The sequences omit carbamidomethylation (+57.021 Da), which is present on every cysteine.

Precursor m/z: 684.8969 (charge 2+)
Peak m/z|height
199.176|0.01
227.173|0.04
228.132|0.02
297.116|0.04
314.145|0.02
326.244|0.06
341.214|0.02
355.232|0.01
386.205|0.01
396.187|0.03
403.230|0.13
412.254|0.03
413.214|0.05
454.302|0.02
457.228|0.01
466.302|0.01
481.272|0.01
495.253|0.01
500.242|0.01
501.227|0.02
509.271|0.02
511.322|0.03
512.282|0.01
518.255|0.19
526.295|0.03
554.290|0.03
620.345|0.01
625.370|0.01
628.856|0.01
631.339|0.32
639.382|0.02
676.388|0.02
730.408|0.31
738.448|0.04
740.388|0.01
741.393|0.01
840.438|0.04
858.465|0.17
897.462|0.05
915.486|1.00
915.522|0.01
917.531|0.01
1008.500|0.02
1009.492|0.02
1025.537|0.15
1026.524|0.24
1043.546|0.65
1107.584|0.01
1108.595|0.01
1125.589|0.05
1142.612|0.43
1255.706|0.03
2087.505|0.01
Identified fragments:
mz,ion
403.230,y3 +LDR
518.255,y4 +D
631.339,y5 +I
730.408,y6 +V
858.465,y7 +Q
915.486,y8 +G
1043.546,y9 +Q
1142.612,y10 +V
1255.706,y11 +L
227.173,b2 +IL
326.244,b3 +V
454.302,b4 +Q
511.322,b5 +G
639.382,b6 +Q
738.448,b7 +V
386.205,y3-17
500.242,y4-18
501.227,y4-17
1025.537,y9-18
1026.524,y9-17
1125.589,y10-17
228.132,int(VQ)
314.145,int(QGQ)
413.214,int(VQGQ)
457.228,int(IDLD)
Likeliest peptide: ILVQGQVIDLDR
Reliability: 99%
Competing matches: n/a
Mods: none; Monoisotopic mass: 1367.7773 Da; Mass error: +1.4 ppm; Share of listed intensity explained: 89%; Backbone bonds with an ion: 9 of 11; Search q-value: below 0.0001; Neutral mass: 1367.779 Da; Order not fixed by the main ion series: L10-R12

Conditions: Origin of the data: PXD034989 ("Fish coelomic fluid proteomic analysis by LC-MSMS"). The peptides come from proteins digested with trypsin. Recorded on timsTOF Pro.